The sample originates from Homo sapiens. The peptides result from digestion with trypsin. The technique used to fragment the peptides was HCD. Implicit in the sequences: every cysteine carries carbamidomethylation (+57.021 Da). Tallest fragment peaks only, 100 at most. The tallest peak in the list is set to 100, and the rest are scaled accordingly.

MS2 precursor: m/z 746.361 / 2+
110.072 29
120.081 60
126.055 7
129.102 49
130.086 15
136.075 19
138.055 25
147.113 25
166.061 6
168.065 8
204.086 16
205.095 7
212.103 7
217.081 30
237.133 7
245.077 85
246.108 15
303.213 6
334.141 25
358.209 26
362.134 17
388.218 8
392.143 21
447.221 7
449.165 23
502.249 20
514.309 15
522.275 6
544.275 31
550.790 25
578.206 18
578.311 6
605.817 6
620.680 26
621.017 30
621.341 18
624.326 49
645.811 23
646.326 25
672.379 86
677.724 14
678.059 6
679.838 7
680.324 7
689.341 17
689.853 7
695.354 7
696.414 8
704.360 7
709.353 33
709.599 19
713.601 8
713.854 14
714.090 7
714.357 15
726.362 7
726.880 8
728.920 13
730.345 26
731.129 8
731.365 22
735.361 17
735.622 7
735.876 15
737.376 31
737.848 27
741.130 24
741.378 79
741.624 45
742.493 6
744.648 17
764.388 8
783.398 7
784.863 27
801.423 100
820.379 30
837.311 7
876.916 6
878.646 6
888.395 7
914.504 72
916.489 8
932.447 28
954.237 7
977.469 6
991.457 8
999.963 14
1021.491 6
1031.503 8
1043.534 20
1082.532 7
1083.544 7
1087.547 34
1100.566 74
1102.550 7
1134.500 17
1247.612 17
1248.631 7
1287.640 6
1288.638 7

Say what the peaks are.
y7 801.42
y6 672.38
b2 245.08
y10 1100.57
y8 914.50
immonium F 120.08
y11^2 624.33
y1-H2O 129.10
a2 217.08
precursor-NH3^2 737.85
y3 358.21
y1 147.11
y10^2 550.79
int EFG 334.14
b4 449.17
b3 392.14
y9 1043.53
b5 578.21
b10 1134.50
y1-NH3 130.09
y4 514.31
y10-NH3 1083.54
int FG 205.10
y7-H2O 783.40
y12-NH3^2 680.32
int PN 212.10
int FGEL 447.22
y12-H2O^2 679.84
y9^2 522.28

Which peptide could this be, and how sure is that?
DEFGELEGTRPNK, 99%

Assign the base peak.
The peak at m/z 801.423 is assigned to y7, which represents the last 7 residues (EGTRPNK), charge 1+.